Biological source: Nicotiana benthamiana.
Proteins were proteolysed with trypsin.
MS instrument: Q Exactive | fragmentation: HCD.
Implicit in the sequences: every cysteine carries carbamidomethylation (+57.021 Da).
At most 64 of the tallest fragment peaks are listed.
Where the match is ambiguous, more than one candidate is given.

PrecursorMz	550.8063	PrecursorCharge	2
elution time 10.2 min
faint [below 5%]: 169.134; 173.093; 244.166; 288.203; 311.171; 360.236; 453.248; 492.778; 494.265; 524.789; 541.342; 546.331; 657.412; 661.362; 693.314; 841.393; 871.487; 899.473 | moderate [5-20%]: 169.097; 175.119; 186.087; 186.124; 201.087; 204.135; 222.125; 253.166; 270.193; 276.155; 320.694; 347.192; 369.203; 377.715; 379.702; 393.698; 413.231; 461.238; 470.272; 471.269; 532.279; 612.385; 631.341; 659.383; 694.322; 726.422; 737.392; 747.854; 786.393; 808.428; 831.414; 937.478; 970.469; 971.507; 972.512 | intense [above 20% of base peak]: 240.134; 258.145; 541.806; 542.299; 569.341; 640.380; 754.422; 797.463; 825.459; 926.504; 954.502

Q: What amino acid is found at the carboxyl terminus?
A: K, that is, lysine.

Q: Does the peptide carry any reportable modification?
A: No.

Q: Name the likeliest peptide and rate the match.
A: LRAEVANAEK, probability 99%

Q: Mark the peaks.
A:
AE-CO internal	173.093
AN internal	186.087
AE internal	201.087
b2-NH3	253.166
y2-H2O	258.145
b2	270.193
y2	276.155
b6 2+	320.694
y3	347.192
b7-NH3 2+	369.203
b7 2+	377.715
b8 2+	413.231
b4-NH3	453.248
y4	461.238
b4	470.272
y9 2+	494.265
a5	541.342
p-H2O 2+	541.806
p-NH3 2+	542.299
b5	569.341
a6	612.385
y6	631.341
b6	640.380
a7	726.422
b7-NH3	737.392
b7	754.422
a8	797.463
b8-NH3	808.428
b8	825.459
y8	831.414
a9	926.504
b9-NH3	937.478
b9	954.502